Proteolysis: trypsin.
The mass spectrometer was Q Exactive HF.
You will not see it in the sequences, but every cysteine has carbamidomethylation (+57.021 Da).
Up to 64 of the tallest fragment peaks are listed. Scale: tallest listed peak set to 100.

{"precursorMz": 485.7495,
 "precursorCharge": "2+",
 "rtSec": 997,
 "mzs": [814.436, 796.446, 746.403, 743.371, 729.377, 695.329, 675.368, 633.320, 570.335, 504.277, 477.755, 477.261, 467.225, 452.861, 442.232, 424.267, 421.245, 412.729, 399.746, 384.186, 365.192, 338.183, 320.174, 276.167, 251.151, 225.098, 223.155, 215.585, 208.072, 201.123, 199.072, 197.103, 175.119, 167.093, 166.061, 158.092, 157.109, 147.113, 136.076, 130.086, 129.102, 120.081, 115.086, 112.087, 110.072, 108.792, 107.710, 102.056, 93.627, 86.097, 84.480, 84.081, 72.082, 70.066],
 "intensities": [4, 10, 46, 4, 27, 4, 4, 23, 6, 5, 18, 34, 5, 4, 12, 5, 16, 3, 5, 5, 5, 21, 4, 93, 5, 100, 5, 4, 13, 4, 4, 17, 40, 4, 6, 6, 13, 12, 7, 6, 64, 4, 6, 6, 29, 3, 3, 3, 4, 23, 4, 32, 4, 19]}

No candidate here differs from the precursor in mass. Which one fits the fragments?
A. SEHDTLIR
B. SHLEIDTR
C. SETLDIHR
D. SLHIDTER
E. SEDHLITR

It's B: SHLEIDTR. b and y ions matched: 2 for A, 10 for B, 2 for C, 5 for D and 4 for E.

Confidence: 0.99
Ion assignments: 175.12 y1 | 276.17 y2 | 504.28 y4 | 633.32 y5 | 746.40 y6 | 442.23 y7²⁺ | 225.10 b2 | 338.18 b3 | 467.23 b4 | 695.33 b6 | 157.11 y1-H2O | 158.09 y1-NH3 | 729.38 y6-NH3 | 365.19 y6-NH3²⁺ | 320.17 b3-H2O | 197.10 a2 | 223.16 internal-HL-CO | 251.15 internal-HL | 86.10 Imm-L/I | 102.06 Imm-E | 110.07 Imm-H | 112.09 Imm-R-NH3